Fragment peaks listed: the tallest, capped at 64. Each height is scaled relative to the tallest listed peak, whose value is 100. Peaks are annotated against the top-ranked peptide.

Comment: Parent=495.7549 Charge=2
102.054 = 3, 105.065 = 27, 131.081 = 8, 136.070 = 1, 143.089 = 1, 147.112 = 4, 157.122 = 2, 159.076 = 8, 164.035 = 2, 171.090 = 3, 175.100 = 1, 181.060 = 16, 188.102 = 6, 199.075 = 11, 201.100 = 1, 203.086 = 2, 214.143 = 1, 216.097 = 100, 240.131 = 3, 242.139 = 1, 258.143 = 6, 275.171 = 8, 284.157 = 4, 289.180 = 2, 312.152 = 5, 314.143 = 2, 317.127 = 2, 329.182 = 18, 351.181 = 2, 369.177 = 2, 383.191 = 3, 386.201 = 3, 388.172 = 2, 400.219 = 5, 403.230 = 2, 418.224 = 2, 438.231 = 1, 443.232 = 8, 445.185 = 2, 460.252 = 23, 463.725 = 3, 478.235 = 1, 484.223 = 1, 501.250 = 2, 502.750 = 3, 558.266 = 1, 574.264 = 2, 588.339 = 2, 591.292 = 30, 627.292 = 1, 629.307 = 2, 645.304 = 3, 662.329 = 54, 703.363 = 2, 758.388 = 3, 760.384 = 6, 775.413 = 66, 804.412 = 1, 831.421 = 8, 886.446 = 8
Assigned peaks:
y1 147.112
a2 188.102
AM internal 203.086
b2 216.097
y2-NH3 258.143
y2 275.171
b3-NH3 312.152
GQQ internal 314.143
MGQ internal 317.127
b3 329.182
b4-NH3 383.191
y3-NH3 386.201
b4 400.219
y3 403.230
MGQQ internal 445.185
y4 460.252
y5-NH3 574.264
y5 591.292
y6-NH3 645.304
y6 662.329
y7-NH3 758.388
y7 775.413
y8-NH3 886.446
Best candidate: SQLAMGQQK (0.99)
Calculated monoisotopic mass: 989.4964 Da
Precursor error: -1.2 ppm
Intensity explained: 71%
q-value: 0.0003

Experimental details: Sample species: Heligmosomoides polygyrus bakeri. Recorded for this sample: material: excretory-secretory products; time: L4 stage (6 days post infection). Digestion was done with trypsin. Data were collected on LTQ Orbitrap Elite.